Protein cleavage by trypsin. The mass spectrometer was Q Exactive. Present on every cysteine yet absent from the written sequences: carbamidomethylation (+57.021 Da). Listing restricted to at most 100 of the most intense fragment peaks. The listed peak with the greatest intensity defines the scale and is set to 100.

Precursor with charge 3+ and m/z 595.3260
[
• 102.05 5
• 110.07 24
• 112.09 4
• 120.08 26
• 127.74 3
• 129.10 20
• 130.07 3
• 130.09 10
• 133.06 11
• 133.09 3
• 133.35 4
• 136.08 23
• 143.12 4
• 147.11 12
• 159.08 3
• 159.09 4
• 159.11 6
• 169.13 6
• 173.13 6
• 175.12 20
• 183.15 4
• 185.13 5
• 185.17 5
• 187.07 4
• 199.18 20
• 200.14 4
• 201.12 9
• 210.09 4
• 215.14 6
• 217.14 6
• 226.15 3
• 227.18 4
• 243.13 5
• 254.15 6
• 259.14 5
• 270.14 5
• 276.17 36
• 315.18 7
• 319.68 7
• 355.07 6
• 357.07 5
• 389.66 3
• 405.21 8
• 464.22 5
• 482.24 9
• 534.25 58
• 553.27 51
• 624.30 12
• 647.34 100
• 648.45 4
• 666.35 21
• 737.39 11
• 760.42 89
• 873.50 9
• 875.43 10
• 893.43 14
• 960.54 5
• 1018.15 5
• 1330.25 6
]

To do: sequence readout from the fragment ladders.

The precursor's neutral mass is 1782.956 Da, given m/z 595.3260 and charge 3+.

Here is the y series, read from the C-terminus and starting from water plus a proton (19.018):
y1 175.12: +156.10 = R
y2 276.17: +101.05 = T
y3 405.21: +129.04 = E
y4 534.25: +129.04 = E
y5 647.34: +113.09 = L/I
y6 760.42: +113.08 = L/I
y7 873.50: +113.08 = L/I
y8 960.54: +87.04 = S
Taking the last y ion from MH+ leaves 823.42 = a gap that this step does not resolve

b ladder from the N-terminus, baseline proton = 1.007:
b? 482.24: +481.23 = a gap that this step does not resolve
b? 553.27: +71.03 = A
b? 666.35: +113.08 = L/I
b? 737.39: +71.04 = A

b 737.39 plus y 960.54 differs from the neutral mass plus two protons by 87.04 = S

Combined: [gap 481.23]ALASSLLLEETR. These steps give only the mass of each gap. Read L as L or I.

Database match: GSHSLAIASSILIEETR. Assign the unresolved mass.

GSHSL weighs 481.228, for the gap of 481.23.
Total: 1782.948 Da calculated, 1782.956 Da from the precursor.

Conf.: 99%
Labelled peaks: 102.05: Imm-E; 110.07: Imm-H; 112.09: Imm-R-NH3; 159.08: int(AS); 173.13: int(SL-CO); 175.12: y1; 185.13: int(LA); 199.18: int(IL-CO); 201.12: int(SL); 215.14: int(IE-CO); 227.18: int(IL); 243.13: int(IE); 259.14: y2-NH3; 276.17: y2; 405.21: y3; 464.22: b5-H2O; 482.24: b5; 534.25: y4; 553.27: b6; 647.34: y5; 666.35: b7; 737.39: b8; 760.42: y6; 873.50: y7; 960.54: y8